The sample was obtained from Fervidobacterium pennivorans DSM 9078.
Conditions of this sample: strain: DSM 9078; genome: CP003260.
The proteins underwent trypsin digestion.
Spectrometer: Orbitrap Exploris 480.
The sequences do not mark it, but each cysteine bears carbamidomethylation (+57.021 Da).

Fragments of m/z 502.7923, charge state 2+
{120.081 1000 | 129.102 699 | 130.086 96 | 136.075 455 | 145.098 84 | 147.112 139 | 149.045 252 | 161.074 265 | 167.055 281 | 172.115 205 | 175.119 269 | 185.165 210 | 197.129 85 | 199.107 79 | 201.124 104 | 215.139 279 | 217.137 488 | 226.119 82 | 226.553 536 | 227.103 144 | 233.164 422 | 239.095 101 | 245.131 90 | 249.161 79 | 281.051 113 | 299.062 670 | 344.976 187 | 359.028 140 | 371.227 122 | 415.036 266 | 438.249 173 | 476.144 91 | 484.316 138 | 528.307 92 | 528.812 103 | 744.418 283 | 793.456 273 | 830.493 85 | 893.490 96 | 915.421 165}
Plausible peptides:
- FIEAVNIAK - toss-up, 50%
Observed mass: 1003.570 Da
Fragment annotation: imm(F) (120.081); y_1-H2O (129.102); y_1-NH3 (130.086); y_1 (147.112); y_2-NH3 (201.124); a_2 (233.164); y_7 (744.418)